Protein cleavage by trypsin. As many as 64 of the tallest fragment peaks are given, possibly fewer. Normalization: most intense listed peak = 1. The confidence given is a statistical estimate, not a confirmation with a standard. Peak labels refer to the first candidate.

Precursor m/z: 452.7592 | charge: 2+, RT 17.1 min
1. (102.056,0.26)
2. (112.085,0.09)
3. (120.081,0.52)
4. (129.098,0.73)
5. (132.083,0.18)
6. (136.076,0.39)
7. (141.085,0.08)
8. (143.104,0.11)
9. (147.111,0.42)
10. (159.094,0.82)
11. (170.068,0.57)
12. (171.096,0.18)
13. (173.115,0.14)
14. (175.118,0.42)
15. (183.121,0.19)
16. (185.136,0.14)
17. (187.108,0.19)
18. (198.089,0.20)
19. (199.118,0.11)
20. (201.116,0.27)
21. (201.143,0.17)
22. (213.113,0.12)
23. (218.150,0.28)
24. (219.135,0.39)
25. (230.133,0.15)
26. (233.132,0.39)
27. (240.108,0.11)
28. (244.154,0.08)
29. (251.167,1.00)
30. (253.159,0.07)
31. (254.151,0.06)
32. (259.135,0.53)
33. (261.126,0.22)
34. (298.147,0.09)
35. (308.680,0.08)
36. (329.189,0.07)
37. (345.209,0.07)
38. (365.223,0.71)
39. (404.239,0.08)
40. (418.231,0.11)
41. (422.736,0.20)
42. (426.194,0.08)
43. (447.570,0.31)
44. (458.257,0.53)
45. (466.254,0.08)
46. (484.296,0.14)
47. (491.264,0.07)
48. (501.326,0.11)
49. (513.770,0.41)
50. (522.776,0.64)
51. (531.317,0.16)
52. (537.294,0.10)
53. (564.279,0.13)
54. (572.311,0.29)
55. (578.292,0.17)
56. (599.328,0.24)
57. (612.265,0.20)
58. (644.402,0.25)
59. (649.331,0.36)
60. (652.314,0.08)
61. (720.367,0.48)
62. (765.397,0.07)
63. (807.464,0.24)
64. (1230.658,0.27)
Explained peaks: {"y1 +K": 147.11, "y2 +A": 218.15, "y4 +AE": 418.23, "y5 +L": 531.32, "y6 +I": 644.40, "y7 +Y": 807.46, "y7²⁺": 404.24, "b2 +PY": 261.13, "y3-H2O": 329.19, "a2": 233.13, "immonium E": 102.06, "immonium Y": 136.08}
First choice: PYILAEAK
Posterior probability: 85%
Next best: n/a
Formula: C43H69N9O12
Bonds covered: 6 of 7
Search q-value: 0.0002
Precursor neutral mass: 903.504 Da